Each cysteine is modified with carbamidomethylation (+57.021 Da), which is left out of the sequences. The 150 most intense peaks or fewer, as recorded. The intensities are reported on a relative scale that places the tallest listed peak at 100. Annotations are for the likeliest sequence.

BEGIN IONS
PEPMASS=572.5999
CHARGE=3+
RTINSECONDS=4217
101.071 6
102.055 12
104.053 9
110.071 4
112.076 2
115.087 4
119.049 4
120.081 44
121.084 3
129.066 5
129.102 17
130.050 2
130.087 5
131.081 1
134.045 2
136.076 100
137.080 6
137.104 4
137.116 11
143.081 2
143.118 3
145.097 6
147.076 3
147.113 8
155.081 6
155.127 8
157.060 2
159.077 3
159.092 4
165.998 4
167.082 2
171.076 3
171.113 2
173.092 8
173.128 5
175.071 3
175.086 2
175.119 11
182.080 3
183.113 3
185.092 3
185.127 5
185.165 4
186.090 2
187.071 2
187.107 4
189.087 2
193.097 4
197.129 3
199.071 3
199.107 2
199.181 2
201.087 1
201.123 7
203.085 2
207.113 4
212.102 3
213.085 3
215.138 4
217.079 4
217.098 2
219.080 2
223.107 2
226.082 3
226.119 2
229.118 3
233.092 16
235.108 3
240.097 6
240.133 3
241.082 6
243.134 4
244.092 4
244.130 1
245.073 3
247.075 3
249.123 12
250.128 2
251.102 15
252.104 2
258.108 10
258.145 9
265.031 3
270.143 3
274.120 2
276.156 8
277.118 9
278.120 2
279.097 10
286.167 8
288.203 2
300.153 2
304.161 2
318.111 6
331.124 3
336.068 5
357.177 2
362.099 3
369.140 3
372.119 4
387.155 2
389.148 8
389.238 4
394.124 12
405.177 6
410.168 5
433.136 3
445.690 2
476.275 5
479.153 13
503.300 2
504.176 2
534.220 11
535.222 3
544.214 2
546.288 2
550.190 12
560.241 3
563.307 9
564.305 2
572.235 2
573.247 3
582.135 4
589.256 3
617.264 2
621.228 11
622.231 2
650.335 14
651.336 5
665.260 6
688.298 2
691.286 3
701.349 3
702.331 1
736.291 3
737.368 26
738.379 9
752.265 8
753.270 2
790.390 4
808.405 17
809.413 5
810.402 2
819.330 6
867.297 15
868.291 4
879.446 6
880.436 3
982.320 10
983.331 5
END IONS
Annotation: 147.113 -> y(1); 276.156 -> y(2); 389.238 -> y(3); 476.275 -> y(4); 563.307 -> y(5); 650.335 -> y(6); 737.368 -> y(7); 808.405 -> y(8); 879.446 -> y(9); 277.118 -> b(2); 405.177 -> b(3); 534.220 -> b(4); 665.260 -> b(5); 736.291 -> b(6); 129.102 -> y(1)-H2O; 130.087 -> y(1)-NH3; 258.145 -> y(2)-H2O; 790.390 -> y(8)-H2O; 819.330 -> b(7)-H2O; 249.123 -> a(2); 226.119 -> internal-ATA-H2O; 244.130 -> internal-ATA; 389.148 -> internal-QEM; 101.071 -> immonium Q; 102.055 -> immonium E; 104.053 -> immonium M; 120.081 -> immonium F; 121.084 -> immonium F M+1; 250.128 -> a(2) M+1; 278.120 -> b(2) M+1; 535.222 -> b(4) M+1; 564.305 -> y(5) M+1; 651.336 -> y(6) M+1; 809.413 -> y(8) M+1
What it could be:
  FEQEMATAASSSSLEK, almost certain
Formula: C71H114N18O29S | Error: +3.4 ppm | Explained intensity: 33% | Backbone bonds with an ion: 14 of 15 | Neutral mass: 1714.778 Da | Order not shown by the fragments: F1-E2

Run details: The sample originates from Homo sapiens. Experimental condition: material: breast tumour tissue (FFPE) spiked with super-SILAC mix. Spectra were acquired by HCD fragmentation.